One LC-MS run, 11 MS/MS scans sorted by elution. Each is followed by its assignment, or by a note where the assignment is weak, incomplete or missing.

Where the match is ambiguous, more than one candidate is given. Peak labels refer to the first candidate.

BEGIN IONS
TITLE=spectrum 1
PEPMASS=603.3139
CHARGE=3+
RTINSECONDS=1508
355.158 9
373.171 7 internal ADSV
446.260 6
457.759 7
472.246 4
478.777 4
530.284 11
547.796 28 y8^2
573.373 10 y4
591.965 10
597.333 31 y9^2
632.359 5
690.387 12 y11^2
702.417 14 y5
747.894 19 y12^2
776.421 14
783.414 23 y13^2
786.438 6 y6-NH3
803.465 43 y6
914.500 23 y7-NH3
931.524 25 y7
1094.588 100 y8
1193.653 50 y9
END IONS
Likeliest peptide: NQADSVVYQTEK(cam)QLK [0.65]; or NQADSVVYQTEKQLK(cam) [0.05]

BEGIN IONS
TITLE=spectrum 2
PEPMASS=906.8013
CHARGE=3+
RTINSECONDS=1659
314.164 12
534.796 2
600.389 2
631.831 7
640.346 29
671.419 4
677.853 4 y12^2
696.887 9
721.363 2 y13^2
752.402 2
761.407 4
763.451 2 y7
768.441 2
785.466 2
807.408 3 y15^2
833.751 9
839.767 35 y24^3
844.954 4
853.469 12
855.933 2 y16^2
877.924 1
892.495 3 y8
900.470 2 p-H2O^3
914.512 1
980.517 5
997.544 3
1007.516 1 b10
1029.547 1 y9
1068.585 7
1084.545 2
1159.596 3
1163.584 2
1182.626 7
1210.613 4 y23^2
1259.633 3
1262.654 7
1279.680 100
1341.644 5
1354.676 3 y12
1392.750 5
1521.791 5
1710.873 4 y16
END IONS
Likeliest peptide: VTPPGVHAFTPATSPNNHEFVAVATR with an M+1 precursor [0.90]
Order not fixed by the main ion series: V1-T2, P4-T10, A12-T13, P15-N17, F20-R26

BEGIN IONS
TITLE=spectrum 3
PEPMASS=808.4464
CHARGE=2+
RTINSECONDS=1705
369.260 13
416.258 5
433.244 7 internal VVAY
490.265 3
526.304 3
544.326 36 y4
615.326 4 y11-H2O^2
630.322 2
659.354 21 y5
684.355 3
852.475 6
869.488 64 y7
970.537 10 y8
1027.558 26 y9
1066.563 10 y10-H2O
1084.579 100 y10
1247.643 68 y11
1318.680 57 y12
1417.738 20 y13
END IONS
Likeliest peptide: VVVAYGGTPIN(deam)QQLR [0.98]
Order not fixed by the main ion series: P9-I10, Q12-R15

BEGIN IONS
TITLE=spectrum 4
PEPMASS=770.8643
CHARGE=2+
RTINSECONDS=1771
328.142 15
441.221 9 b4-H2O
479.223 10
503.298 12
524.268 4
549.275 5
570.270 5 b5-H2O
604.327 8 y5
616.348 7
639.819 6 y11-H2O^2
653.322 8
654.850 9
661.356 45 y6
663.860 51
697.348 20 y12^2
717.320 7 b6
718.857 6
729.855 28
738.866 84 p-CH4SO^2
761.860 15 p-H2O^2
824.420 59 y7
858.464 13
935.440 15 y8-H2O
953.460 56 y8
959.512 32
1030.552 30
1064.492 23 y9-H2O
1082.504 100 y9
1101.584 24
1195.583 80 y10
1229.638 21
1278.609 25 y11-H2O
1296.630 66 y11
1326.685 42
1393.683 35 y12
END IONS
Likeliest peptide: M(ox)PTLEEYGT(fo)NLTK [0.45]; or M(ox)PTLEEYGTNLT(fo)K [0.45]

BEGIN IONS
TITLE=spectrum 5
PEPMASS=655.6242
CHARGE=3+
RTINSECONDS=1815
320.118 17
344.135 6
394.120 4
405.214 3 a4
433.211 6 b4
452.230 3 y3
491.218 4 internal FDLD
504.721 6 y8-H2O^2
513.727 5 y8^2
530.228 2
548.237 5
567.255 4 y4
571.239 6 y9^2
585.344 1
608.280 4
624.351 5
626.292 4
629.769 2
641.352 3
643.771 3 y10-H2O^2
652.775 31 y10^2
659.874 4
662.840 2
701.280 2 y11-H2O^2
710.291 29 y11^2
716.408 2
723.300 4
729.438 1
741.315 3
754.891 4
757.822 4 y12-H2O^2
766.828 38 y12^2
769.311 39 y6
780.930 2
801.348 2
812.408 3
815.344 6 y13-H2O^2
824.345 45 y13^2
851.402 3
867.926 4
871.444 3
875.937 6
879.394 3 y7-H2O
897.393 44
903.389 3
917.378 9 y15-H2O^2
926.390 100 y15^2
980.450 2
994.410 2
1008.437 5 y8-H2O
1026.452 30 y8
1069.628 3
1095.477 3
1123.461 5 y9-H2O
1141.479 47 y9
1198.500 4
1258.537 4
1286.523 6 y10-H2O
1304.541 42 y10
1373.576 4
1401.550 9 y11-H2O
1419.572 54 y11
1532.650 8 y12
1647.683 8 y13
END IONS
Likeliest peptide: IGFDLDYDEKDSS(fo)YNR [0.80]

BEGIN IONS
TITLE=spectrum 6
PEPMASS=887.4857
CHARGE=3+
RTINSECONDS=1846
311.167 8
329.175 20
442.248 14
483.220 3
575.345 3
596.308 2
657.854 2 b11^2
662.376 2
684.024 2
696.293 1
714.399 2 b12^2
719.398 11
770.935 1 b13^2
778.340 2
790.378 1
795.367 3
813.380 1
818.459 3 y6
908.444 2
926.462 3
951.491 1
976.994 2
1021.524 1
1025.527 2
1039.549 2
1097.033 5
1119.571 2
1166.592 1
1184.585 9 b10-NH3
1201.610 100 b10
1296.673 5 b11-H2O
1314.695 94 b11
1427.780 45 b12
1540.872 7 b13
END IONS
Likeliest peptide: IESLLEKC(cam)DILLLGGGMIFTFYK [0.60]

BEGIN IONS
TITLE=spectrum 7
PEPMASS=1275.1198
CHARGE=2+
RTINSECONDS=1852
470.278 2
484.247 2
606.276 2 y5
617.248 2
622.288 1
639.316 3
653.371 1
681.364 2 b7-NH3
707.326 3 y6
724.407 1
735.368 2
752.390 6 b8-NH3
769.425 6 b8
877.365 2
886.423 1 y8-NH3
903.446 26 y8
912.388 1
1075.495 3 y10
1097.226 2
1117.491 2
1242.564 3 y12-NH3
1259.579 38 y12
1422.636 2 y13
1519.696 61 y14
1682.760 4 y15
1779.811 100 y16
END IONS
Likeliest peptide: TAILANNAPYPYPSGDPVTEENSK with an M+1 precursor [0.90]
Order not fixed by the main ion series: T1-A8, P13-S14, G15-D16, P17-V18, E20-K24

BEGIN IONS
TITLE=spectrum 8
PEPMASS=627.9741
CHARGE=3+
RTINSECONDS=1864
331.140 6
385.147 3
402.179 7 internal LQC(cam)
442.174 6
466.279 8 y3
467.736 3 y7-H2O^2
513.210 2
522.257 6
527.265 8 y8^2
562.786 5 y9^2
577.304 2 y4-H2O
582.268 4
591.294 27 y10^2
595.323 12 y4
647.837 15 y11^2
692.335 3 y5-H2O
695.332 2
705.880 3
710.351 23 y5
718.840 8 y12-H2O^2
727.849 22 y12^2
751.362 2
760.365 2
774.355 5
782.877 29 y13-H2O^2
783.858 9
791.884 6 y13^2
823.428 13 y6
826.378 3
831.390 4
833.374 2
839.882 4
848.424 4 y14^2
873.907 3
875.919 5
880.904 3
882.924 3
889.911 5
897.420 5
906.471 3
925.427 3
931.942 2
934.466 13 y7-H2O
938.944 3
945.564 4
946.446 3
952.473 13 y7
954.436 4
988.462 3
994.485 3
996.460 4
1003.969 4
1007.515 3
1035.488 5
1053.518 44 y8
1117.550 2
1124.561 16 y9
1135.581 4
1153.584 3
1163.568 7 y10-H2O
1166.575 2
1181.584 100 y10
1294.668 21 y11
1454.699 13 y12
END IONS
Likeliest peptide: GELQC(cam)IGATT(fo)LDEYRK [0.40]; or GELQC(cam)IGATT(fo)IDEYRK [0.40]

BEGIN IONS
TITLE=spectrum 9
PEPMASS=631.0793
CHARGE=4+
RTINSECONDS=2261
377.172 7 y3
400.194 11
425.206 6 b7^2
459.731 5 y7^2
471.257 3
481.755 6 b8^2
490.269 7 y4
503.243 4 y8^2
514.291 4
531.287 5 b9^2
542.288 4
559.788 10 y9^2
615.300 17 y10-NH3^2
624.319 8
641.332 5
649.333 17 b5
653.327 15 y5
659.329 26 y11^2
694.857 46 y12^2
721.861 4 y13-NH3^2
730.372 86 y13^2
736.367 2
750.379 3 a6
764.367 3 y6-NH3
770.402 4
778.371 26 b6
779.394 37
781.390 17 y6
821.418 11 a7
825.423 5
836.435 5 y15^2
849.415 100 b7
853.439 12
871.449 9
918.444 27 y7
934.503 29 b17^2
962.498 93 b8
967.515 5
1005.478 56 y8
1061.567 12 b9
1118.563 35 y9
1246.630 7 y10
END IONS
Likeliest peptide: LRYTDEALVAAAQLSHQYISDR with an M+1 precursor [0.99]
Order not fixed by the main ion series: L1-D5, S20-R22

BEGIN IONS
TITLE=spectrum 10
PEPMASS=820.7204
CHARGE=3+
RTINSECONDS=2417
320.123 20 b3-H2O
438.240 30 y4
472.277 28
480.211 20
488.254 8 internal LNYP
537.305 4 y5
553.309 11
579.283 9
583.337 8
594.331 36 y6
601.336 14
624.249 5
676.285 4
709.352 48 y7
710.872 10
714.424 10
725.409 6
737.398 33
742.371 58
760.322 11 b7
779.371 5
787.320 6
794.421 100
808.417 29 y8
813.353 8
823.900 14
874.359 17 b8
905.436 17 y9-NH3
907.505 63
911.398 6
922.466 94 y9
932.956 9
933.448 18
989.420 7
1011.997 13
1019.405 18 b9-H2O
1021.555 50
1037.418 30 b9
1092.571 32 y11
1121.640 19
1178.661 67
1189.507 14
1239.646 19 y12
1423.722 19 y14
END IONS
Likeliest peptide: SYSVADLNYPSFAVNVDGVGAYK and an aluminium ion in place of three protons (+23.958 Da), position not fixed by the fragments [0.90]
Organism: Arabidopsis thaliana

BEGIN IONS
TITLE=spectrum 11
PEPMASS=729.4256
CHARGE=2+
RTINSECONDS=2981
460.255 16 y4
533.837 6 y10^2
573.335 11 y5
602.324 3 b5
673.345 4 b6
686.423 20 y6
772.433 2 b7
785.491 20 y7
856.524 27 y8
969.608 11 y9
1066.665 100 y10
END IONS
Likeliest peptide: (fo)-TVYPLAVILSPTR [0.65]; or T(fo)VYPLAVILSPTR [0.20]

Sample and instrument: Origin (species): Arabidopsis thaliana. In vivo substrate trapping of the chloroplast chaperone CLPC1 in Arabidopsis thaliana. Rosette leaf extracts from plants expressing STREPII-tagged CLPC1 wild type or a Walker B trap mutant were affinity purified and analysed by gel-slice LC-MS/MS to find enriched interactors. Recorded for this sample: material: rosette leaf, StrepTactin affinity eluate. Protease: trypsin. The data come from Q Exactive.